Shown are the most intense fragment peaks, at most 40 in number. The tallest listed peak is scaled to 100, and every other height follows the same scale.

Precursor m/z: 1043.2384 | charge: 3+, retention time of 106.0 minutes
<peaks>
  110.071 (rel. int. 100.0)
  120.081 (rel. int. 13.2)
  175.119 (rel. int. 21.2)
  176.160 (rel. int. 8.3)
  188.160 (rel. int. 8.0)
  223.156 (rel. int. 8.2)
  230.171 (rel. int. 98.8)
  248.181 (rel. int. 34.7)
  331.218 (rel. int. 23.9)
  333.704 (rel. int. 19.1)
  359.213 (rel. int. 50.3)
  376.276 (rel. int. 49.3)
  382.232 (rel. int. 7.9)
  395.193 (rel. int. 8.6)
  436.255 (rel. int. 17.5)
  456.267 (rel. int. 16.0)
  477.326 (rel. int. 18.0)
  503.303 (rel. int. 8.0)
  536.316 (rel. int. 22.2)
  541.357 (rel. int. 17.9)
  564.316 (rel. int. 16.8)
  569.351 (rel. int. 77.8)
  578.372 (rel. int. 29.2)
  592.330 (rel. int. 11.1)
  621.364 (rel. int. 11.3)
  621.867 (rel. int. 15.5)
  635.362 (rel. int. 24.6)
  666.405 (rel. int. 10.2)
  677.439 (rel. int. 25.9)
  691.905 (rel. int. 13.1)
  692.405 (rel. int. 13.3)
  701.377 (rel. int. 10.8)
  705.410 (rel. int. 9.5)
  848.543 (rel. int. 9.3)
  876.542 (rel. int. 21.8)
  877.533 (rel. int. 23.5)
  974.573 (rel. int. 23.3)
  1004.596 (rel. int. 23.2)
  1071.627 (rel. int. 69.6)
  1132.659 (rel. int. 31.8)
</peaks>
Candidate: [+229.1629]-EPLPPIQQHIWNM[+15.9949]LNPPAEVTTK[+229.1629] (firm)
Cleavages seen: 15 of 22 | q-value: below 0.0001 | Organism: Homo sapiens | Order not shown by the fragments: P5-I6, W11-N15, P17-E19
Ions assigned:
110.071 → immonium H
230.171 → cleaved tag
569.351 → b3
1071.627 → y8
359.213 → b1
376.276 → y1
1132.659 → b8
578.372 → y3
677.439 → y4
635.362 → b9++
331.218 → a1
974.573 → y7
1004.596 → b7
536.316 → y8++
876.542 → b6
477.326 → y2
541.357 → a3
436.255 → internal PPIQ
564.316 → internal PPIQQ
456.267 → b2
692.405 → b10++ isotope
691.905 → b10++
701.377 → internal PPIQQH
666.405 → b4
848.543 → a6
395.193 → internal PPAE

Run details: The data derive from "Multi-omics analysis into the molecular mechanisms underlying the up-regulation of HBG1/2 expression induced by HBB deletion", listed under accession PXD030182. The sample comes from Homo sapiens. Recorded for this sample: strain: HUDEP2; material: cells; mixed conditions: wild type and HBB knockout. The sample was digested using trypsin. Acquisition details: instrument LTQ Orbitrap, fragmentation HCD.